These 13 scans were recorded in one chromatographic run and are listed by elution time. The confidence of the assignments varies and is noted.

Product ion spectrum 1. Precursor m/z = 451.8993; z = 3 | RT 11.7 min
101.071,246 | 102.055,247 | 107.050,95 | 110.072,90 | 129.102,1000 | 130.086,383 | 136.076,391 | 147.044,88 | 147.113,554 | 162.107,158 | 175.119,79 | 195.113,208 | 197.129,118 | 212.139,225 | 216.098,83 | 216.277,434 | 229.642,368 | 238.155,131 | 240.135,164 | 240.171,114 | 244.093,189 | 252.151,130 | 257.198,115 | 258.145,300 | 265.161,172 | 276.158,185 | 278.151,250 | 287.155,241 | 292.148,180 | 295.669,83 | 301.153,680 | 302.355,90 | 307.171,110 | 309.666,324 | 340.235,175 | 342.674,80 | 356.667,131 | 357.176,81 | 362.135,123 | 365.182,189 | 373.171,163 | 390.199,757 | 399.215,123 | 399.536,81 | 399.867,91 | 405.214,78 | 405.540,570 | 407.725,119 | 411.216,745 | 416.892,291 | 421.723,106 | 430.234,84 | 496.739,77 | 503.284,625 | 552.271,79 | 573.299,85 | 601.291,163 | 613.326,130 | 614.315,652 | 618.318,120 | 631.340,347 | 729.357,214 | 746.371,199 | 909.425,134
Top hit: M(ox)FLSINEKAER
Est. probability: 0.30
Assigned peaks: immonium E = 102.055 | y1 = 175.119 | y4^2+ = 252.151 | y6-NH3^2+ = 365.182 | y7-NH3^2+ = 421.723 | y7^2+ = 430.234 | y4 = 503.284 | y5-H2O = 614.315 | y6-NH3 = 729.357 | y6 = 746.371

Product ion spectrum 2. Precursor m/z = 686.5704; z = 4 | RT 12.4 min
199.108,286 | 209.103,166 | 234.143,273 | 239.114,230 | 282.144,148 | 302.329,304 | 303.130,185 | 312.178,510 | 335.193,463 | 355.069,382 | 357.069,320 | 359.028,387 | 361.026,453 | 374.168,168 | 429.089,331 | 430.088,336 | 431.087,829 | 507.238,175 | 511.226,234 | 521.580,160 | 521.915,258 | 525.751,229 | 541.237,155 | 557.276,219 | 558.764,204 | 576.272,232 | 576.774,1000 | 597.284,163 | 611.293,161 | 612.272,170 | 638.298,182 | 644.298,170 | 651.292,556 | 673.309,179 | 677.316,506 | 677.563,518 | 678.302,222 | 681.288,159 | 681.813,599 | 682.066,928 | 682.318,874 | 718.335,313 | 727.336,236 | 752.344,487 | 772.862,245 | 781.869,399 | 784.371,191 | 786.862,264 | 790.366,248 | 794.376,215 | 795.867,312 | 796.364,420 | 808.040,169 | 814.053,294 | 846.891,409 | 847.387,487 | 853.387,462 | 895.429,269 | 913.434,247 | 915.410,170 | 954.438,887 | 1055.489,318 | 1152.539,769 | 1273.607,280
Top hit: no reliable match

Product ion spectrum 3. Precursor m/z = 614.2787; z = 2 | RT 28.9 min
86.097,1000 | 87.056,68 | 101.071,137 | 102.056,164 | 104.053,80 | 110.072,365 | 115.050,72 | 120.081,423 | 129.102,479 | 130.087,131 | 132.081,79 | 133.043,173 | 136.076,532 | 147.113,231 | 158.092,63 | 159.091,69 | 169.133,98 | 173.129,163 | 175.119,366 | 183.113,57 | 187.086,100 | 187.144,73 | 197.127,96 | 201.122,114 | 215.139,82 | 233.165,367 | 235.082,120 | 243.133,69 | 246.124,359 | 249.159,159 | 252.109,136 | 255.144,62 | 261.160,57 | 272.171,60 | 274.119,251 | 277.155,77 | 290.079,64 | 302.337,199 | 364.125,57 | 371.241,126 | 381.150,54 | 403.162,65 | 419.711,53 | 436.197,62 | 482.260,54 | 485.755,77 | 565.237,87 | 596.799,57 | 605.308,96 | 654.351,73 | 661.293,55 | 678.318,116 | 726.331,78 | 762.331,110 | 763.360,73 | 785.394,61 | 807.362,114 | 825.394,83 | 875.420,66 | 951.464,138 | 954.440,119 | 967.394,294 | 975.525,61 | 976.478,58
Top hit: SWEVDETAYK
Est. probability: 0.80
Assigned peaks: immonium E = 102.056 | y1-H2O = 129.102 | y1-NH3 = 130.087 | immonium Y = 136.076 | y1 = 147.113 | immonium W = 159.091 | a2 = 246.124 | b2 = 274.119 | b3 = 403.162 | y4 = 482.260 | y6 = 726.331 | y7 = 825.394 | y8 = 954.440

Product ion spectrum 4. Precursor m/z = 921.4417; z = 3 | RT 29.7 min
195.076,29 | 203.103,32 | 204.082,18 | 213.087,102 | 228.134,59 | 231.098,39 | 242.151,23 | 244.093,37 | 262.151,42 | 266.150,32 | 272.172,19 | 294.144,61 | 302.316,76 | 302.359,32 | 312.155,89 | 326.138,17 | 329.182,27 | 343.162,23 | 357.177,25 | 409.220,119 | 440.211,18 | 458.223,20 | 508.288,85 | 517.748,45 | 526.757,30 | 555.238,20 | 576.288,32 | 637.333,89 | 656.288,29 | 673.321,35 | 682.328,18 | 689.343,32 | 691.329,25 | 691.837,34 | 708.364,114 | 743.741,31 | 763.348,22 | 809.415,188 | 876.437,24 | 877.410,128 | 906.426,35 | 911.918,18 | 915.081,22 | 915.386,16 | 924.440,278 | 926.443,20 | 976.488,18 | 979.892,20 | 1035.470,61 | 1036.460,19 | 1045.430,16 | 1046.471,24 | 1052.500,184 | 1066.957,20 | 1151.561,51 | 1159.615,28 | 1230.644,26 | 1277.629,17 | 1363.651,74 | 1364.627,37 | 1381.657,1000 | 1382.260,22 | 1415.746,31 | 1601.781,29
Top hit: unknown

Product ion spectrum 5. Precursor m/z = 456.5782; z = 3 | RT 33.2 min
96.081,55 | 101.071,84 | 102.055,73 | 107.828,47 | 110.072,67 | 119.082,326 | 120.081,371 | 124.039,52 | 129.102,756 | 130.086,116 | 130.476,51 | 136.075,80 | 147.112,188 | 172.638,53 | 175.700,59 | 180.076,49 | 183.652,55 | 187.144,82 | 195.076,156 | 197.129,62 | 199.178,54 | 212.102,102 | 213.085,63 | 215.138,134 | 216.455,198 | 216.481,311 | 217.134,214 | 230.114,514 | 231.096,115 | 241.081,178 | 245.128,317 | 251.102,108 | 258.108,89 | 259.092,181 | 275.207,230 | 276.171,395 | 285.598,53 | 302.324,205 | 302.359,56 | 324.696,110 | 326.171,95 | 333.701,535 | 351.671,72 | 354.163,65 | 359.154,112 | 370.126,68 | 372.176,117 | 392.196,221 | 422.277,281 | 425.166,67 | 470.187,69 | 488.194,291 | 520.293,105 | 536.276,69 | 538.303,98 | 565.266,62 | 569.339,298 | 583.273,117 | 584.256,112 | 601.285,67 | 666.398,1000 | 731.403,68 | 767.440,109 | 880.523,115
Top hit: unassigned

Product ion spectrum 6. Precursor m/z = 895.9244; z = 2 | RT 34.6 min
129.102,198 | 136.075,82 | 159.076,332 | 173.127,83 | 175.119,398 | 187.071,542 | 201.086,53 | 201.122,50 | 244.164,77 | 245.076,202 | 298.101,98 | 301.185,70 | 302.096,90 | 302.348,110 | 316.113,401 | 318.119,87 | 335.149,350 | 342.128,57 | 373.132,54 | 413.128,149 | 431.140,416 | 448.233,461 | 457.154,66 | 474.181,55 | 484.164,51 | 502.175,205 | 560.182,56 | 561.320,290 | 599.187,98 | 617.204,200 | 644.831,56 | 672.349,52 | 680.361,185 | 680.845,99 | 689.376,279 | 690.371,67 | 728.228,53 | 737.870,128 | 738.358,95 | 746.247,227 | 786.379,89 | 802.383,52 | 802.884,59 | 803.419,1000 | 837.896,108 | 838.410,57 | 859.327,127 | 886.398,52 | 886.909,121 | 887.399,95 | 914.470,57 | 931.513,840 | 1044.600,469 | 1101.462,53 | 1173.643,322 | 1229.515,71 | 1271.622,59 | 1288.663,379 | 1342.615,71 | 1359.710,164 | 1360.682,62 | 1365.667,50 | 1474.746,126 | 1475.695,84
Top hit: no confident match
Seems to contain ions of: DAEDADELKNQILC(cam)R (2+), giving y1 = 175.119 | b2 = 187.071 | b3 = 316.113 | y2 = 335.149 | b4 = 431.140 | y3 = 448.233 | b5 = 502.175 | y4 = 561.320 | b6 = 617.204 | y5 = 689.376 | b7 = 746.247 | y6 = 803.419 | b8 = 859.327 | y7 = 931.513 | y8 = 1044.600 | y9 = 1173.643 | y10 = 1288.663 | b12 = 1342.615 | y11 = 1359.710

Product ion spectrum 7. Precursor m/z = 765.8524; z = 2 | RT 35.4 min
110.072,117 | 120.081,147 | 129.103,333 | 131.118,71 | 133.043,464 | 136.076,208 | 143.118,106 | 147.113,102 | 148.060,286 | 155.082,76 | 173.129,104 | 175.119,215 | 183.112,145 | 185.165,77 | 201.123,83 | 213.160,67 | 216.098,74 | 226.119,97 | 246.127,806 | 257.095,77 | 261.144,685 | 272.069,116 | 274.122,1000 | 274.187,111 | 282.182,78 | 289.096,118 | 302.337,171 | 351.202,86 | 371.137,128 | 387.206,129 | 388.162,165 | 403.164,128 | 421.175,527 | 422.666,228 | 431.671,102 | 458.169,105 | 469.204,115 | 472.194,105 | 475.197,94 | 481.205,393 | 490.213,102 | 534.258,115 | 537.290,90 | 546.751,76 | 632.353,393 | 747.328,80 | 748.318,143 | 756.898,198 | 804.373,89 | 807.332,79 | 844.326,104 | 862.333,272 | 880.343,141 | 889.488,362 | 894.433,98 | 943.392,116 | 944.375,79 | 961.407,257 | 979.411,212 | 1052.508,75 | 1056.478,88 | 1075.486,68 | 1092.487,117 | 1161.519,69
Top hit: EFGSTDAFAFEPGR
Est. probability: 0.15
Other candidates: FC(cam)TGALRGTSC(cam)SGR picked at isotope +1 (confidence 0.10)
More than one peptide fits the precursor and some of the fragments.
Assigned peaks (best match): immonium F = 120.081 | y1 = 175.119 | b4-H2O = 403.164 | b4 = 421.175 | y10-H2O^2+ = 546.751 | y8 = 894.433

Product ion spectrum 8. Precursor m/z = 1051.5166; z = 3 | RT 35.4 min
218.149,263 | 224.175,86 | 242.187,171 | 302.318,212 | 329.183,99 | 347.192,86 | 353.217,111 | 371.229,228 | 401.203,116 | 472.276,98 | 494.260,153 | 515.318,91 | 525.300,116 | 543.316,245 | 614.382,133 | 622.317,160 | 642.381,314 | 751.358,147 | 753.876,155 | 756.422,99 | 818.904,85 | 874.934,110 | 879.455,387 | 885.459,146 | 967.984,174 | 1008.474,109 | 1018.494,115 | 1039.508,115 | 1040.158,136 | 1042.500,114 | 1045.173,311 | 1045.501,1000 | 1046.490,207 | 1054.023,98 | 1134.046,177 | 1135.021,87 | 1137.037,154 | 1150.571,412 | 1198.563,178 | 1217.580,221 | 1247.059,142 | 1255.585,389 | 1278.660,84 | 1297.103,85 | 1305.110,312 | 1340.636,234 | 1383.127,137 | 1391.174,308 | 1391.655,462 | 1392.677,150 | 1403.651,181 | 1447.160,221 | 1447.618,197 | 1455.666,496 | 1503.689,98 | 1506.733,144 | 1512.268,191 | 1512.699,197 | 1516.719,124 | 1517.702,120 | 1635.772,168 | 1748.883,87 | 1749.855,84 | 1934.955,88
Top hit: unknown

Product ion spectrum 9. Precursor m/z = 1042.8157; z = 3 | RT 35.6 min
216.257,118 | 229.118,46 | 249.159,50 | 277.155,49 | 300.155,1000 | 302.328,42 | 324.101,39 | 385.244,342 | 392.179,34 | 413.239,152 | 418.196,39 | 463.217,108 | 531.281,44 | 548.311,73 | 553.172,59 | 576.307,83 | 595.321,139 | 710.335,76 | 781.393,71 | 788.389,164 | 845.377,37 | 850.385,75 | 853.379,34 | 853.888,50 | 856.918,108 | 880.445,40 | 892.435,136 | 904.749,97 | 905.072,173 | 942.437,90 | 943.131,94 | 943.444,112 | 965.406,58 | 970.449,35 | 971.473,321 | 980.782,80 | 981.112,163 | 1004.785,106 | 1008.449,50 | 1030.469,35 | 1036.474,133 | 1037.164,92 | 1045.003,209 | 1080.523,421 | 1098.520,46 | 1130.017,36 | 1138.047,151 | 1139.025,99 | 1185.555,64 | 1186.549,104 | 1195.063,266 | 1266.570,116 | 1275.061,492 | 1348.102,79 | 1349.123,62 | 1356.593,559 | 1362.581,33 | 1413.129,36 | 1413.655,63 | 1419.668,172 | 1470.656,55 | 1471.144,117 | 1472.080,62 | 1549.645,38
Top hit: none found
Seems to contain ions of: LADIYC(cam)NDAFGTAHRPHSSMVGEGYSIR (3+), giving b3 = 300.155 | b4 = 413.239 | b5 = 576.307 | y5 = 595.321 | b8 = 965.406 | y10 = 1098.520 | y11 = 1185.555 | y13 = 1419.668

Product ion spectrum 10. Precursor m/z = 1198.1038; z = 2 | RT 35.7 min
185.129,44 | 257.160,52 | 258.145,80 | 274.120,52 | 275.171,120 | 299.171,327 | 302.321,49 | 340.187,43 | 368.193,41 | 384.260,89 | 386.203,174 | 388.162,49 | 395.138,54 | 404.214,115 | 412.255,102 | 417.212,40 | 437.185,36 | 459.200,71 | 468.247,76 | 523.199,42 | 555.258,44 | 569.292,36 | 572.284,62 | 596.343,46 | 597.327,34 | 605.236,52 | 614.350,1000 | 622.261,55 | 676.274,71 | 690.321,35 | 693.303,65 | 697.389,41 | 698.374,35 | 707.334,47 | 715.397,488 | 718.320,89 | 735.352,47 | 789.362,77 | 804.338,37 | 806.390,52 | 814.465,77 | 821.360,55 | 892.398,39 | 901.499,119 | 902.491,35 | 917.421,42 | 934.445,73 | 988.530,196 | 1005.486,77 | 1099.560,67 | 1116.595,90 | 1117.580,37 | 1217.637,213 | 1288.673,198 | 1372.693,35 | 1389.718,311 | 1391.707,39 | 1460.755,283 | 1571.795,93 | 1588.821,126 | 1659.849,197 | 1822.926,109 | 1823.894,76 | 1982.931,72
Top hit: no peptide assigned

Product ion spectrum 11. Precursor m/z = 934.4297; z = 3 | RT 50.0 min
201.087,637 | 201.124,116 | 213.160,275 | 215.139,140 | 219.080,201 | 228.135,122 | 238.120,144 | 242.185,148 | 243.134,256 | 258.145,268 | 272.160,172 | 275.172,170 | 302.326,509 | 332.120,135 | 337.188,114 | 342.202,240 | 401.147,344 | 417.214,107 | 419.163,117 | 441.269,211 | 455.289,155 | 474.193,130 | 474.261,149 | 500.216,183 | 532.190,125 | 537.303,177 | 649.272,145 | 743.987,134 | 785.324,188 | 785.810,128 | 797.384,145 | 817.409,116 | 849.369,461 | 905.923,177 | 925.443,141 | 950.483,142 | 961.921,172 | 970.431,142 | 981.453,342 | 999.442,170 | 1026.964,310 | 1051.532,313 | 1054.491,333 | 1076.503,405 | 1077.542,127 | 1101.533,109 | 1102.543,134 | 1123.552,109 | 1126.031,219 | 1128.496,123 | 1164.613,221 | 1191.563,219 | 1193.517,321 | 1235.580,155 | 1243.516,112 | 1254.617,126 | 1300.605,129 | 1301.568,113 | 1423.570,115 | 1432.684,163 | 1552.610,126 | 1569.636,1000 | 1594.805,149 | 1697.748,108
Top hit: none found

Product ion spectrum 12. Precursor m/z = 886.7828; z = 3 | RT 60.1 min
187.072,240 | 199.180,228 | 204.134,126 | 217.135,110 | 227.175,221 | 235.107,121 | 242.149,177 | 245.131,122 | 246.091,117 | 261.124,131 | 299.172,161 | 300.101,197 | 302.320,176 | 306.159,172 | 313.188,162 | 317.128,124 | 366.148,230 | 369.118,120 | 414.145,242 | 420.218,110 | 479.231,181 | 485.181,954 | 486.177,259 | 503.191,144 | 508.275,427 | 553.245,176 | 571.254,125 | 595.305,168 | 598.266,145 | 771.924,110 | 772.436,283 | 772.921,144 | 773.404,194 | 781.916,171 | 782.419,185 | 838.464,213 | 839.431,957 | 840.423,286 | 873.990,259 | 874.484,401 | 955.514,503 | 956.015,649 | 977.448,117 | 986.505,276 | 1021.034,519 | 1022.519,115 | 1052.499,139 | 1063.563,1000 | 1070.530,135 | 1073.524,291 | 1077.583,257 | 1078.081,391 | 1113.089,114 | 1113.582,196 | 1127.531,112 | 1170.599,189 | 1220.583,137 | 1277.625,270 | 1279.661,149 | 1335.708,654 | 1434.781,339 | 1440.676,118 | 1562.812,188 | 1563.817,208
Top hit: unidentified

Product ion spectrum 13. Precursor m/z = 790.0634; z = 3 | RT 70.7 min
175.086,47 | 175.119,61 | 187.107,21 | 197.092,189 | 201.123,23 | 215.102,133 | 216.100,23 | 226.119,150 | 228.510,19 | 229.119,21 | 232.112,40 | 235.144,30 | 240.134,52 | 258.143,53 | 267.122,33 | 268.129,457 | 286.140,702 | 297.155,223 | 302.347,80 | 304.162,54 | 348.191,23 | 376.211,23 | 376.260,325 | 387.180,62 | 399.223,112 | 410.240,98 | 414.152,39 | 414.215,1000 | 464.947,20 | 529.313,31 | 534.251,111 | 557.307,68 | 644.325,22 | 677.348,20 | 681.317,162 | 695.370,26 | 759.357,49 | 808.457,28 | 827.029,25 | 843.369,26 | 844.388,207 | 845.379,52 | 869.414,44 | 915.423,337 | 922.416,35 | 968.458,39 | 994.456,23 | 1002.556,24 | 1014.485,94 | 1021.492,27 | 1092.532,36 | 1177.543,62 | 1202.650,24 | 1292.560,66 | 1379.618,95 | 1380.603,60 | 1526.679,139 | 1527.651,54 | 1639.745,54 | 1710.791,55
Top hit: unassigned

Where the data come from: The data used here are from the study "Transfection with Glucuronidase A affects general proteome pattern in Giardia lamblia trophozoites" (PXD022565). Source organism: Giardia duodenalis assemblage B. Recorded for this sample: strain: WBC6; material: trophozoites; genotype: wild type (untransfected); medium: modified TYI-S-33. The peptides result from digestion with trypsin. Data were collected with HCD fragmentation on Q Exactive HF.